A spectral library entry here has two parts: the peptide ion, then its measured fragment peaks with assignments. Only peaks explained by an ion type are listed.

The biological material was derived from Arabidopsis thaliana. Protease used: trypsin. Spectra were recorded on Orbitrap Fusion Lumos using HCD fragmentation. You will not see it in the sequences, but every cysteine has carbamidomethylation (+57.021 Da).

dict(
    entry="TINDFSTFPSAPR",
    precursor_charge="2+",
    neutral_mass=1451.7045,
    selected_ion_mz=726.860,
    msms={120.081: (21.0, "imm. F"), 175.118: (14.1, "y1"), 187.144: (100.0, "a2"), 215.139: (31.6, "b2"), 343.203: (24.8, "y3"), 527.295: (49.9, "y5"), 674.359: (23.2, "y6"), 775.411: (32.3, "y7"), 862.443: (57.5, "y8"), 1009.502: (23.3, "y9"), 1124.548: (12.1, "y10"), 1238.581: (58.8, "y11")}
)
Estimated confidence: secure, 99%

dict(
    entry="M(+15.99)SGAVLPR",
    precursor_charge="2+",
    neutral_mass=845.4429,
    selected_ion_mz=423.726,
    msms={158.092: (22.2, "y1-NH3"), 171.076: (17.7, "b2-CH4SO"), 175.119: (62.8, "y1"), 207.079: (26.3, "a2"), 235.075: (34.8, "b2"), 255.146: (32.7, "y2-NH3"), 272.172: (61.4, "y2"), 385.256: (58.5, "y3"), 484.326: (66.2, "y4"), 612.386: (100.0, "y6"), 699.422: (38.3, "y7")}
)
Estimated confidence: secure, 99%

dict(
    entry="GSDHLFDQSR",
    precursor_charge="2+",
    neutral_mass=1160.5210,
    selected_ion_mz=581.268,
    msms={110.071: (29.5, "imm. H"), 120.081: (20.2, "imm. F"), 175.120: (23.8, "y1"), 369.155: (36.5, "a4"), 379.138: (10.0, "b4-H2O"), 390.213: (42.4, "y3"), 397.150: (42.8, "b4"), 451.731: (29.2, "y7²⁺"), 482.239: (22.6, "a5"), 505.243: (16.5, "y4"), 509.242: (15.5, "y8²⁺"), 510.239: (21.9, "b5"), 572.275: (23.4, "prec-H2O²⁺"), 652.314: (100.0, "y5"), 765.401: (87.7, "y6"), 902.448: (15.9, "y7")}
)
Estimated confidence: secure, 99%